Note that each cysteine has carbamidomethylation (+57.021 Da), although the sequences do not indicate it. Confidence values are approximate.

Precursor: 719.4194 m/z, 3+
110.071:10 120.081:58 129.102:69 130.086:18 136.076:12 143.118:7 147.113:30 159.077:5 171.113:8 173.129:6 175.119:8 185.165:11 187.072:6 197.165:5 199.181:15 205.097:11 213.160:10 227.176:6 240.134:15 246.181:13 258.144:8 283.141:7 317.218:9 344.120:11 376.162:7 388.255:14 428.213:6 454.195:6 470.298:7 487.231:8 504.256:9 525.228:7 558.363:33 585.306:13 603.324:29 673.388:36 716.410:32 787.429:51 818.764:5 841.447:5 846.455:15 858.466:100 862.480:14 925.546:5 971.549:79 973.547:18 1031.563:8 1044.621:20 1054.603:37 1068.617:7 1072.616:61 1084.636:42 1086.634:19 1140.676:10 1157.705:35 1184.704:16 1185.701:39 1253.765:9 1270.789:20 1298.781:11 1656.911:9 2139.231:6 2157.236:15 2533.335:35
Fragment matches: {"y1": 147.113, "y2": 246.181, "y3": 317.218, "y4": 388.255, "y6": 558.363, "y7": 673.388, "y8": 787.429, "y9": 858.466, "y10": 971.549, "y11": 1084.636, "b2": 205.097, "b4": 376.162, "b5": 504.256, "b6": 603.324, "b7": 716.410, "b9": 973.547, "b10": 1072.616, "b11": 1185.701, "b12": 1298.781, "y1-18": 129.102, "y1-17": 130.086, "y9-17": 841.447, "b5-17": 487.231, "b10-18": 1054.603, "a10": 1044.621, "a11": 1157.705, "a12": 1270.789, "internal GI-28": 143.118, "internal GI": 171.113, "internal VI-28": 185.165, "internal LI-28": 199.181, "internal VI": 213.160, "internal LI": 227.176, "internal EK-18": 240.134, "internal EK": 258.144, "internal KVIE": 470.298, "imm(F)": 120.081}
Top candidate: FGGNKVIEKVLIANN(deam)GIAAVK
Probability: 99%
Calculated monoisotopic mass: 2155.2365 Da; Error: -0.1 ppm; Intensity explained: 78%; Source protein: Acetyl-CoA carboxylase 1 (ACACA, Q13085); Residues: 112-132; Residues the ladder does not order: F1-G2, G3-N4, E8-K9, G16-I17

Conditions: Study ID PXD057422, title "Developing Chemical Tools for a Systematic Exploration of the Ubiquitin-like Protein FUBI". The sample was obtained from Homo sapiens. Sample conditions: strain: HEK293T; material: cell lysate pulldown; extract: neutravidin affinity pulldown. Enzyme used for proteolysis: trypsin. Mass spectrometer: Orbitrap Exploris 480. Note that fragments of known charge are reported as if singly charged.